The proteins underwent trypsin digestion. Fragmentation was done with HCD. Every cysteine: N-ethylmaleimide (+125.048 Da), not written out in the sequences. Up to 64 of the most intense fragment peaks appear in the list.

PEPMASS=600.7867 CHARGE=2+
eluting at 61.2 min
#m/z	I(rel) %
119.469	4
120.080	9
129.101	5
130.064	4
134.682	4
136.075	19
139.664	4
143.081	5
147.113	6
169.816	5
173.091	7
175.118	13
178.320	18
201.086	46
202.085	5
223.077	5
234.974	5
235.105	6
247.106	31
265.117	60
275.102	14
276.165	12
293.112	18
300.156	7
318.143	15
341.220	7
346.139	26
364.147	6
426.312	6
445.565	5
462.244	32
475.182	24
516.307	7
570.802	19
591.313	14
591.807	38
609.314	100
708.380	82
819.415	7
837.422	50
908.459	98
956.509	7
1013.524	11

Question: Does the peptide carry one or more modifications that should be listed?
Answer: No.

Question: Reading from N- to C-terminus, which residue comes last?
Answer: Arginine, symbol R.

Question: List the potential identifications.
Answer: EYAEVFWTR - 99%

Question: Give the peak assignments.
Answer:
- 120.080: imm F
- 136.075: imm Y
- 173.091: AE-CO internal
- 175.118: y1
- 201.086: AE internal
- 235.105: YA internal
- 265.117: a2
- 275.102: b2-H2O
- 276.165: y2
- 293.112: b2
- 300.156: AEV internal
- 346.139: b3-H2O
- 364.147: b3
- 462.244: y3
- 475.182: b4-H2O
- 609.314: y4
- 708.380: y5
- 819.415: y6-H2O
- 837.422: y6
- 908.459: y7

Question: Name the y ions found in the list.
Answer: y1, y2, y3, y4, y5, y6 and y7.

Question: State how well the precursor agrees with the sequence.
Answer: m/z (calc) = 600.7878; error = -1.9 ppm.

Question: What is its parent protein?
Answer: BY PROTMAP: gi|472584647|gb|EMS22233.1| chromatin remodelling complex ATPase chain ISW1 [Rhodosporidium toruloides NP11] gi|647399247|emb|CDR43812.1| RHTO0S08e06172g1_1 [Rhodosporidium toruloides] (FGENESH: predicted gene_5.508, A0A0K3CEV6, Rhodotorula toruloides), residues 949 to 957; it is shared, with other genes numbering 1.